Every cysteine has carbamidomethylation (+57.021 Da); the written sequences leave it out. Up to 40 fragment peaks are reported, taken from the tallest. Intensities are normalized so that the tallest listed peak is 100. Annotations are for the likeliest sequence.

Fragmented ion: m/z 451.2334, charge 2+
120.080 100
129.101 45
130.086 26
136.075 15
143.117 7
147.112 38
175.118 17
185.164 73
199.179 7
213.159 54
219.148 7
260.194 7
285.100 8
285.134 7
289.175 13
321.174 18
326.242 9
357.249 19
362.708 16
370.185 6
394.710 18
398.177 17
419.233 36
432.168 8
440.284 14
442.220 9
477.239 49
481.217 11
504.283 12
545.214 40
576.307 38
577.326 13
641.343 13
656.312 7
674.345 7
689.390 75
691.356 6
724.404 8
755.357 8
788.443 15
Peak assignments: 147.11: y1, 260.19: y2, 357.25: y3, 504.28: y4, 641.34: y5, 321.17: y5++, 394.71: y6++, 398.18: b3, 545.21: b4, 755.36: b6, 129.10: y1-H2O, 130.09: y1-NH3, 440.28: y4-CH4SO, 289.18: y5-CH4SO++, 362.71: y6-CH4SO++, 481.22: b4-CH4SO, 691.36: b6-CH4SO, 370.19: a3, 419.23: precursor-CH4SO++, 442.22: precursor-H2O++, 432.17: int(FHM(ox)), 120.08: immonium F
Matches: {"(ac)-AFHM(ox)PLK": "99%"}
Modified residues: acetylation on the N-terminus and oxidation on M4
Formula: C42H64N10O10S
Monoisotopic mass: 900.4528 Da
Intensity explained: 53%
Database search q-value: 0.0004
Taxon: Caenorhabditis elegans
Order not fixed by the main ion series: none

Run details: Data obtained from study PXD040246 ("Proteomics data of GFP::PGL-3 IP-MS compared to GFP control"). The sample derives from Caenorhabditis elegans. Recorded for this sample: material: embryos; treatment: heat stress (26 °C); extract: GFP-Trap immunoprecipitation. Proteins were cut into peptides with trypsin. Instrument used: Orbitrap Exploris 480. Fragmentation used: HCD.